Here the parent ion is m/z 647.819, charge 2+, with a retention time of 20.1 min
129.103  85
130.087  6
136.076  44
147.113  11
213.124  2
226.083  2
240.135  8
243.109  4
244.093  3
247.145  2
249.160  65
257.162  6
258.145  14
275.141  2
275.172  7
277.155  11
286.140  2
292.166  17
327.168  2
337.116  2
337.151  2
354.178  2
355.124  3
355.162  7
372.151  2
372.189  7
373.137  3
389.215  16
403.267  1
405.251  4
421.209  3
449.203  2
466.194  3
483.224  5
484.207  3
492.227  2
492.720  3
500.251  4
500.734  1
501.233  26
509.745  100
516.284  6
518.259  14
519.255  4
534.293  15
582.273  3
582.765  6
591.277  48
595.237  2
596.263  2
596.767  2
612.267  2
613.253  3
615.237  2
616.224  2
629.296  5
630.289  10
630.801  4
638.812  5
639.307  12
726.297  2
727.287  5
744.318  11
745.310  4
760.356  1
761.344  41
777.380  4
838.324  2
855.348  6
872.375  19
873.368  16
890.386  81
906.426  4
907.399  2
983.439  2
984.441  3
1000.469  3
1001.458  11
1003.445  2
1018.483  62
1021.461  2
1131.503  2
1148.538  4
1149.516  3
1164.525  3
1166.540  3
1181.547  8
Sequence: LYKENEENQK (99%)
Elemental formula: C55H87N15O21 | Observed mass: 1293.623 Da
Fragment annotation: 129.10 [y1-H2O], 130.09 [y1-NH3], 136.08 [immonium Y], 147.11 [y1], 226.08 [EN-H2O internal], 243.11 [NQ internal], 244.09 [EN internal], 249.16 [a2], 257.16 [y2-H2O], 258.15 [y2-NH3], 275.17 [y2], 277.16 [b2], 292.17 [YK internal], 355.12 [ENE-H2O internal], 372.15 [ENQ internal], 372.19 [y3-NH3], 373.14 [ENE internal], 389.22 [y3], 405.25 [b3], 421.21 [YKE internal], 500.25 [y4-H2O], 500.73 [y8-H2O^2+], 501.23 [y4-NH3], 509.75 [y8^2+], 516.28 [b4-H2O], 518.26 [y4], 534.29 [b4], 582.27 [y9-H2O^2+], 582.77 [y9-NH3^2+], 591.28 [y9^2+], 629.30 [y5-H2O], 638.81 [parent-H2O^2+], 639.31 [parent-NH3^2+], 744.32 [y6-NH3], 760.36 [b6-NH3], 761.34 [y6], 777.38 [b6], 872.38 [y7-H2O], 873.37 [y7-NH3], 890.39 [y7], 906.43 [b7], 1000.47 [y8-H2O], 1001.46 [y8-NH3], 1003.45 [b8-NH3], 1018.48 [y8], 1131.50 [b9-NH3], 1164.53 [y9-NH3], 1181.55 [y9]

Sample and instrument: The sample is from Homo sapiens. Proteolytic enzyme: trypsin. Frag. method: HCD.